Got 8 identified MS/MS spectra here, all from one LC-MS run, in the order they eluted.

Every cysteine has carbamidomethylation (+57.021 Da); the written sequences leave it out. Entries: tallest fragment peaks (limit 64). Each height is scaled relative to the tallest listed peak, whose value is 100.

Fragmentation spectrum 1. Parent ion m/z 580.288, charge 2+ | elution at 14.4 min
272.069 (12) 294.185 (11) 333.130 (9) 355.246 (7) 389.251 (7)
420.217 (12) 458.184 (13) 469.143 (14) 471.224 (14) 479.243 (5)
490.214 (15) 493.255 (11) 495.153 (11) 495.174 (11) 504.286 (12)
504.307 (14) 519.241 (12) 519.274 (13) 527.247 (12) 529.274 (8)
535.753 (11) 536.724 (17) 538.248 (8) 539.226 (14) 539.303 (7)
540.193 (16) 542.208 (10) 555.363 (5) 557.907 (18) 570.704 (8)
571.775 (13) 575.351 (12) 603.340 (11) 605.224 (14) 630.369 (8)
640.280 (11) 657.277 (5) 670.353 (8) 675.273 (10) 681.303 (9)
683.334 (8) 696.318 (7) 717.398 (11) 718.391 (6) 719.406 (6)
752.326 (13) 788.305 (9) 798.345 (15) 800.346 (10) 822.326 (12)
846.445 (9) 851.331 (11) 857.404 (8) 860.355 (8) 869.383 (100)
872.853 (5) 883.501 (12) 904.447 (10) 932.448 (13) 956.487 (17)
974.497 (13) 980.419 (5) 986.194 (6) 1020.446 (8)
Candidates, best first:
1. ANQENVDITR (prob. 0.90)
Modified residues: none | Theoretical neutral mass: 1158.5629 Da | Share of listed intensity explained: 15% | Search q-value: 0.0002 | Observed mass: 1158.561 Da
Fragment matches:
* 389.25 = y3
* 479.24 = y8-NH3 2+
* 504.29 = y4
* 539.23 = b5-H2O
* 571.78 = precursor-NH3 2+
* 603.34 = y5
* 717.40 = y6
* 846.45 = y7
* 956.49 = y8-H2O
* 974.50 = y8

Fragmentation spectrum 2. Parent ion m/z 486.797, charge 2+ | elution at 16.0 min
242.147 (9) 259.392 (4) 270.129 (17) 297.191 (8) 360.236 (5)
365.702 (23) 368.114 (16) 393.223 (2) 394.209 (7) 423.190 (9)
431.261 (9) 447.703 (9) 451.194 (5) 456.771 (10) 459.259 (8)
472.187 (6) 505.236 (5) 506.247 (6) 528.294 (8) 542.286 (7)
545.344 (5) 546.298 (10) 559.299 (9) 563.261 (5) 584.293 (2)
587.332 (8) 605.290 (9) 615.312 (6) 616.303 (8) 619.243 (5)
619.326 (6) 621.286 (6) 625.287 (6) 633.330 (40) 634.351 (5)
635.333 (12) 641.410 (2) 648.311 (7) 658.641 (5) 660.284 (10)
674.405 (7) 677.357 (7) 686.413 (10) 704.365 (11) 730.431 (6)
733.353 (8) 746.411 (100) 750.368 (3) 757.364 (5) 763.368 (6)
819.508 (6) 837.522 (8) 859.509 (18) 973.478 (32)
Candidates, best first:
1. ILLSDAGRK (prob. 0.99)
Modified residues: none | Theoretical neutral mass: 971.5764 Da | Share of listed intensity explained: 34% | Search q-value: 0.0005 | Observed mass: 971.579 Da
Fragment matches:
* 360.24 = y3
* 528.29 = y5-H2O
* 546.30 = y5
* 615.31 = y6-H2O
* 616.30 = y6-NH3
* 633.33 = y6
* 746.41 = y7
* 859.51 = y8

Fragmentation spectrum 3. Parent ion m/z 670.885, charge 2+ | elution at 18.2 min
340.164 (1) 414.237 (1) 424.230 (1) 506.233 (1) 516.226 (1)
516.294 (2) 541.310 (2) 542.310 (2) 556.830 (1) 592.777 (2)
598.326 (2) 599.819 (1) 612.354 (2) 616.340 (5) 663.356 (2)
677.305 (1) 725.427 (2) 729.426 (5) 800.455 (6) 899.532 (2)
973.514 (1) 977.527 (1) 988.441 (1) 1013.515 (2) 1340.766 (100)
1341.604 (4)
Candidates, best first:
1. KGAGQVAITGPVSR (prob. 0.90)
Modified residues: none | Theoretical neutral mass: 1339.7572 Da | Share of listed intensity explained: 84% | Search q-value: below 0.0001 | Observed mass: 1339.755 Da
Fragment matches:
* 424.23 = b5-H2O
* 541.31 = b6
* 598.33 = y6-H2O
* 612.35 = b7
* 616.34 = y6
* 725.43 = b8
* 729.43 = y7
* 800.46 = y8
* 899.53 = y9
* 1340.77 = precursor

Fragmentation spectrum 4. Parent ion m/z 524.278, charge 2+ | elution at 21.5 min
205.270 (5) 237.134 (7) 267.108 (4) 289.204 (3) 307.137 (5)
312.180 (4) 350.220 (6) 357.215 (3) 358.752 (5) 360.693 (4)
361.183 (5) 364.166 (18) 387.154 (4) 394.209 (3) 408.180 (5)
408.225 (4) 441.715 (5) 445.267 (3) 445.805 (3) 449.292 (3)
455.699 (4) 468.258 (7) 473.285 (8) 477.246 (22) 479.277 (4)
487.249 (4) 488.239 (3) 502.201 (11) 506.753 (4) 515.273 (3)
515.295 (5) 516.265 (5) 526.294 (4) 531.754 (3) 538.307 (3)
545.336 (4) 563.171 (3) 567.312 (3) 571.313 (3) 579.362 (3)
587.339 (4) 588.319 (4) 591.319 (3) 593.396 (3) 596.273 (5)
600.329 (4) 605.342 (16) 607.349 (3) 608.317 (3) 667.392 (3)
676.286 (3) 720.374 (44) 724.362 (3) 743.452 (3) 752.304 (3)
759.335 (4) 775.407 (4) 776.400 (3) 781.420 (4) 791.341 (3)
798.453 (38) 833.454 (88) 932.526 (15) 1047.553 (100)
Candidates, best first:
1. DVLDKIGCK (prob. 0.99)
Modified residues: only the fixed ones | Theoretical neutral mass: 1046.5430 Da | Share of listed intensity explained: 57% | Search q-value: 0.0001 | Observed mass: 1046.541 Da
Fragment matches:
* 357.22 = internal-LDK
* 360.69 = y6 2+
* 364.17 = y3
* 408.23 = y7-H2O 2+
* 477.25 = y4
* 515.27 = precursor-H2O 2+
* 571.31 = b5
* 588.32 = y5-NH3
* 605.34 = y5
* 720.37 = y6
* 833.45 = y7
* 932.53 = y8
* 1047.55 = precursor

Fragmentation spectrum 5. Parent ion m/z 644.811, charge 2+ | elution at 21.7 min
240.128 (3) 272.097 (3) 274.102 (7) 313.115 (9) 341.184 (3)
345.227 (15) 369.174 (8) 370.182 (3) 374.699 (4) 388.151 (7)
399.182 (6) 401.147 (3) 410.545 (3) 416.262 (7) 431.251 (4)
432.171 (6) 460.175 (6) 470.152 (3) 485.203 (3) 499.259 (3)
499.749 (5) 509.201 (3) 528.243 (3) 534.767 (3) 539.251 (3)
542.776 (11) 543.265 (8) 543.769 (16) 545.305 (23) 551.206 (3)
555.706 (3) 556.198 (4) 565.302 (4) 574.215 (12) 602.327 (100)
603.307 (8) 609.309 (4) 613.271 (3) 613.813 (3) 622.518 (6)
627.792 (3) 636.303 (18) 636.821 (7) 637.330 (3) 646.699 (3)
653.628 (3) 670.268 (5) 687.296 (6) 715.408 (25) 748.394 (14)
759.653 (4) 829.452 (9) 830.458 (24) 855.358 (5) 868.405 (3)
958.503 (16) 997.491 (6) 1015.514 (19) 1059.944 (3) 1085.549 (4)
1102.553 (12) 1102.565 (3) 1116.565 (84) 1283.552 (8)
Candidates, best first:
1. DASGENLGEAGLR (prob. 0.99)
Modified residues: none | Theoretical neutral mass: 1287.6055 Da | Share of listed intensity explained: 55% | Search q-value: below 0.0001 | Observed mass: 1287.607 Da
Fragment matches:
* 274.10 = b3
* 313.12 = b4-H2O
* 345.23 = y3
* 416.26 = y4
* 432.17 = a5
* 460.18 = b5
* 499.26 = y10-H2O 2+
* 499.75 = y10-NH3 2+
* 542.78 = y11-H2O 2+
* 543.27 = y11-NH3 2+
* 545.31 = y5
* 556.20 = b6-H2O
* 574.22 = b6
* 602.33 = y6
* 636.30 = precursor-NH3 2+
* 670.27 = b7-NH3
* 687.30 = b7
* 715.41 = y7
* 829.45 = y8
* 855.36 = b9-H2O
* 958.50 = y9
* 997.49 = y10-H2O
* 1015.51 = y10
* 1102.55 = y11

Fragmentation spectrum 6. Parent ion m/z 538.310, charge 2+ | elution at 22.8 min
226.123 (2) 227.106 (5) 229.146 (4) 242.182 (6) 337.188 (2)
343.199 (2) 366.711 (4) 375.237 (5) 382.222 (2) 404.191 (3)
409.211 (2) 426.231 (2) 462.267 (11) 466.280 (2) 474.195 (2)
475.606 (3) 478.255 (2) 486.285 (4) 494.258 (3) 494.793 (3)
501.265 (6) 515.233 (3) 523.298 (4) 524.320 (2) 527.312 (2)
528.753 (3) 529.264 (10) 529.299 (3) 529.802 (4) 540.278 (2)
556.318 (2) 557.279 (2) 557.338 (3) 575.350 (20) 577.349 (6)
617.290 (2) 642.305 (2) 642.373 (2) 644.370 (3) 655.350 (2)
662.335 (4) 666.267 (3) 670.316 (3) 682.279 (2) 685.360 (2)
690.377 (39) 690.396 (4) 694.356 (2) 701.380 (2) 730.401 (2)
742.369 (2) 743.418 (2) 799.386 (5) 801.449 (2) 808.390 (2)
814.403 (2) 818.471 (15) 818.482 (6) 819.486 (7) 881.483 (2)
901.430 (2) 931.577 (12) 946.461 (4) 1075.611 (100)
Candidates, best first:
1. SGLKDLSISR (prob. 0.99)
Modified residues: none | Theoretical neutral mass: 1074.6033 Da | Share of listed intensity explained: 57% | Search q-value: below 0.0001 | Observed mass: 1074.605 Da
Fragment matches:
* 375.24 = y3
* 462.27 = y4
* 466.28 = y8 2+
* 494.79 = y9 2+
* 501.27 = b5
* 529.30 = precursor-H2O 2+
* 529.80 = precursor-H2O 2+ 13C
* 557.34 = y5-H2O
* 575.35 = y5
* 690.38 = y6
* 701.38 = b7
* 801.45 = y7-NH3
* 818.47 = y7
* 1075.61 = precursor

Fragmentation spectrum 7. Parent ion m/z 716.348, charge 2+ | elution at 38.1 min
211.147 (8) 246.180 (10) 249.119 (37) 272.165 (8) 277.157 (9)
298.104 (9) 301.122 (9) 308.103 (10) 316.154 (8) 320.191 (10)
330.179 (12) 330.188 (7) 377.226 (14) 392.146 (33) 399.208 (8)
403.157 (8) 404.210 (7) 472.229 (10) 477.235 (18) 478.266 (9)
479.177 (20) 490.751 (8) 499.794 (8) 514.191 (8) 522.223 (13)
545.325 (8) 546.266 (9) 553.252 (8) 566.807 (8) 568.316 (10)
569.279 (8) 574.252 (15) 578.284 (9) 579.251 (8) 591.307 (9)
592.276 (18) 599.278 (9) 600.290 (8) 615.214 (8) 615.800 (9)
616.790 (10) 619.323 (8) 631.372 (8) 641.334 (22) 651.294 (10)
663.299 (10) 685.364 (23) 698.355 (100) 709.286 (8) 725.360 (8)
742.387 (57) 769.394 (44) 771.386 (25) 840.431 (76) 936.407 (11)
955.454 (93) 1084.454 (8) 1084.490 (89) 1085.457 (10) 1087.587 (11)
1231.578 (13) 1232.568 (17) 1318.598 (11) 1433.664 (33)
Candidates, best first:
1. LSFEDAAGYTMVK (prob. 0.99)
Modified residues: none | Theoretical neutral mass: 1430.6752 Da | Share of listed intensity explained: 54% | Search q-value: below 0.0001 | Observed mass: 1430.681 Da
Fragment matches:
* 246.18 = y2
* 320.19 = a3
* 330.18 = b3-H2O
* 377.23 = y3
* 392.15 = internal-FED
* 477.24 = b4
* 478.27 = y4
* 479.18 = internal-SFED
* 574.25 = b5-H2O
* 641.33 = y5
* 651.29 = y12-NH3 2+
* 663.30 = b6
* 698.36 = y6
* 769.39 = y7
* 840.43 = y8
* 936.41 = b9-H2O
* 955.45 = y9
* 1084.49 = y10
* 1231.58 = y11
* 1318.60 = y12

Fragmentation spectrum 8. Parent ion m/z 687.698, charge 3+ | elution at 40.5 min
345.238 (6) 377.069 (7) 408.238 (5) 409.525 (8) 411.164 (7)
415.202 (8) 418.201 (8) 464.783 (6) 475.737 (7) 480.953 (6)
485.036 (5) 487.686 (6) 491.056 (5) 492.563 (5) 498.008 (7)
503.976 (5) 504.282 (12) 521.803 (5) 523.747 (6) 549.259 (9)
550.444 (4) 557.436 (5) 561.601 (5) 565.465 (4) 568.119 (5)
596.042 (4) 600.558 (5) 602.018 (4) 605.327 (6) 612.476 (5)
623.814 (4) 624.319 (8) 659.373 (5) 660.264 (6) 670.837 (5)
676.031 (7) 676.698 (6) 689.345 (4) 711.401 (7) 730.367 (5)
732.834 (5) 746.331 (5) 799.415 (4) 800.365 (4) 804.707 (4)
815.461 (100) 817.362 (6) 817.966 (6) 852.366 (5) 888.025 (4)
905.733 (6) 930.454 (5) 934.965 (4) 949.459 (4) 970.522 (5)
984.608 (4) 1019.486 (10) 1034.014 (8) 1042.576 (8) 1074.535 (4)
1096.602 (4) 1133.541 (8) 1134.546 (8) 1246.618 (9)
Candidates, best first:
1. TASATSGSTALANIPLTSIER (prob. 0.90)
Modified residues: none | Theoretical neutral mass: 2060.0750 Da | Share of listed intensity explained: 42% | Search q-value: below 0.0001 | Observed mass: 2060.072 Da
Fragment matches:
* 408.24 = y7 2+
* 464.78 = y8 2+
* 504.28 = y4
* 521.80 = y9 2+
* 605.33 = y5
* 746.33 = b9-H2O
* 815.46 = y7
* 817.36 = b10-H2O
* 930.45 = b11-H2O
* 1019.49 = b12
* 1042.58 = y9
* 1096.60 = y10-NH3
* 1133.54 = b13
* 1134.55 = b13 13C
* 1246.62 = b14

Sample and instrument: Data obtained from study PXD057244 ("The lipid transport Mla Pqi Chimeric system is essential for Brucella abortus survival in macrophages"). Organism: Brucella abortus. The study characterises Mpc, a lipid transport complex with homology to the Mla and Pqi systems, in Brucella abortus, looking at its roles in envelope stress tolerance, macrophage survival and outer membrane vesicle lipid composition. This proteomics dataset is a Strep-tag pull-down of MpcA from a strain carrying chromosomal MpcA-StrepTag, used to identify its interaction partners. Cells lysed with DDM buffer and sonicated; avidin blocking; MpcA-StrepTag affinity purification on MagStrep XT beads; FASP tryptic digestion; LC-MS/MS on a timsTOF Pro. Experimental condition: material: cell lysate; extract: Strep-tag affinity pull-down of MpcA (MagStrep XT beads). The sample was digested using trypsin. Instrument for these spectra: timsTOF Pro.